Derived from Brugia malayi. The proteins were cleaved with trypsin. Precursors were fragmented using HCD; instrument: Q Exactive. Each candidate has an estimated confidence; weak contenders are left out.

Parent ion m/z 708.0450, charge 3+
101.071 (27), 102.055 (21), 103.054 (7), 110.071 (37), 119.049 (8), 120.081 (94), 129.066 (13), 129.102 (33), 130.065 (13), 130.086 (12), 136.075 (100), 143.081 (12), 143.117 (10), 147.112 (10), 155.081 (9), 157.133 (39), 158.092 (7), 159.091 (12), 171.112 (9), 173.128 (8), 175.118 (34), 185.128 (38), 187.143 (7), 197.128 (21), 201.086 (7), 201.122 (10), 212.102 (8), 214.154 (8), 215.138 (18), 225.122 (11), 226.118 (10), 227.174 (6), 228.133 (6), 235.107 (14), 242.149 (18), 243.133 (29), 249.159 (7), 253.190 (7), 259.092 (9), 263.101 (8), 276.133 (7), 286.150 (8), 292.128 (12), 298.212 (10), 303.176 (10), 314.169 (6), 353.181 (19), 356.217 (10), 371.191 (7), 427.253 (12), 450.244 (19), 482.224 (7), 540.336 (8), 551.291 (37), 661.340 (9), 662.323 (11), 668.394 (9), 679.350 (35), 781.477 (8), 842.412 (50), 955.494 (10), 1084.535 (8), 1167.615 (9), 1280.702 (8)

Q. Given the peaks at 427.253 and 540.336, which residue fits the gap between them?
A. The residue mass of leucine or isoleucine (L/I) is 113.084, which matches the gap of 113.083.

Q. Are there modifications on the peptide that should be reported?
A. The answer is no.

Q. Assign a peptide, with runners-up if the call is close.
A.
1) ALLELQLGAEELYQTFQR - 99%

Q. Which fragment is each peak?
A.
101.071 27 imm(Q)
102.055 21 imm(E)
103.054 7 ?
110.071 37 ?
119.049 8 ?
120.081 94 imm(F)
129.066 13 internal-GA
129.102 33 ?
130.065 13 ?
130.086 12 ?
136.075 100 imm(Y)
143.081 12 ?
143.117 10 internal-LG-CO
147.112 10 ?
155.081 9 ?
157.133 39 a2
158.092 7 y1-NH3
159.091 12 ?
171.112 9 internal-LG
173.128 8 ?
175.118 34 y1
185.128 38 b2
187.143 7 ?
197.128 21 ?
201.086 7 internal-AE
201.122 10 ?
212.102 8 ?
214.154 8 internal-LQ-CO
215.138 18 internal-LE-CO
225.122 11 internal-LE-H2O
226.118 10 ?
227.174 6 internal-LL
228.133 6 ?
235.107 14 ?
242.149 18 internal-LQ
243.133 29 internal-LE
249.159 7 ?
253.190 7 ?
259.092 9 internal-EE
263.101 8 ?
276.133 7 internal-FQ
286.150 8 y2-NH3
292.128 12 internal-YQ
298.212 10 b3
303.176 10 y2
314.169 6 ?
353.181 19 internal-ELQ-H2O
356.217 10 internal-LLE
371.191 7 internal-ELQ
427.253 12 b4
450.244 19 y3
482.224 7 ?
540.336 8 b5
551.291 37 y4
661.340 9 y5-H2O
662.323 11 y5-NH3
668.394 9 b6
679.350 35 y5
781.477 8 b7
842.412 50 y6
955.494 10 y7
1084.535 8 y8
1167.615 9 b11
1280.702 8 b12

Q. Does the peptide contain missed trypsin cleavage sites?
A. No.

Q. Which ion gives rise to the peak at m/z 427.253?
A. m/z 427.253 is due to b4, that is, the first 4 residues (ALLE), charge 1+.

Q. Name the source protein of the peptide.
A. BMA-EEF-2 (bma-eef-2, A0A0H5S693), residues 175 to 192.

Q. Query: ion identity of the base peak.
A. Peak at m/z 136.075, assigned imm(Y): the immonium ion of tyrosine.